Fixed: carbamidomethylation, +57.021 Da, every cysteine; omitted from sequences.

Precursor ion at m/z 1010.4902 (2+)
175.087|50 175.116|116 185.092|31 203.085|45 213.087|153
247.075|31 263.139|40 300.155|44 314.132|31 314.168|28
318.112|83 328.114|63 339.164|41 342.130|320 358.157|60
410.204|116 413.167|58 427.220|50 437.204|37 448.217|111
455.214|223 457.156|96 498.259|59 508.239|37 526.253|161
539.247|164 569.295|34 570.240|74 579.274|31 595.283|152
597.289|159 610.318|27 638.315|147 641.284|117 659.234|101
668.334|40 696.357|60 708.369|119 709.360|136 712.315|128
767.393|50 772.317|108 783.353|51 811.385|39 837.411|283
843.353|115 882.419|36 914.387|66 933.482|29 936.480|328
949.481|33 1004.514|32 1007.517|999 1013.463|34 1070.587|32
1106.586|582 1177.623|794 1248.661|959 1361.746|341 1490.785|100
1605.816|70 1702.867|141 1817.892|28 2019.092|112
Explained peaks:
- 175.116: y_1+
- 448.217: y_4+
- 595.283: y_5+
- 708.369: y_6+
- 837.411: y_7+
- 936.480: y_8+
- 1007.517: y_9+
- 1106.586: y_10+
- 1177.623: y_11+
- 1248.661: y_12+
- 1361.746: y_13+
- 1490.785: y_14+
- 1605.816: y_15+
- 1702.867: y_16+
- 1817.892: y_17+
- 203.085: b_2+
- 318.112: b_3+
- 659.234: b_6+
- 772.317: b_7+
- 843.353: b_8+
- 914.387: b_9+
- 1013.463: b_10+
- 185.092: int. DP-CO
- 213.087: int. DP
- 247.075: int. MD
- 300.155: int. AVE
- 328.114: int. DPD
- 342.130: int. PDE
- 455.214: int. PDEL
- 457.156: int. DPDE
- 526.253: int. PDELA
- 597.289: int. PDELAA
Proposed sequence: AMDPDELAAVAVEIFGSER
Assignment confidence: confident, 99%
Modifications: none; Molecular formula: C87H138N22O31S; Monoisotopic mass: 2018.9619 Da; Precursor error: +1.9 ppm; From protein: tetrahydrofolate synthase (fgs, A0ABY3Z699); Species: Streptomyces rimosus; Measured neutral mass: 2018.966 Da; Residues the ladder does not order: A1-M2, G16-E18

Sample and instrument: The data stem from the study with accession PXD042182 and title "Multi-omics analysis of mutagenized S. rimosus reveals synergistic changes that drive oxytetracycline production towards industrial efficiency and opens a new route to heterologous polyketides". Sample from Streptomyces rimosus subsp. rimosus. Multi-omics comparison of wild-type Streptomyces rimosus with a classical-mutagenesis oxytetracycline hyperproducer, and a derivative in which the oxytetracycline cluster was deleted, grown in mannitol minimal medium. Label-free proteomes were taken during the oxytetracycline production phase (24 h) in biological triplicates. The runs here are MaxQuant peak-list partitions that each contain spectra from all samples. Recorded for this sample: material: cells. Peptides were produced with trypsin as the protease. The instrument was Q Exactive HF. Fragments with a clear isotope pattern were recalculated as singly charged ions.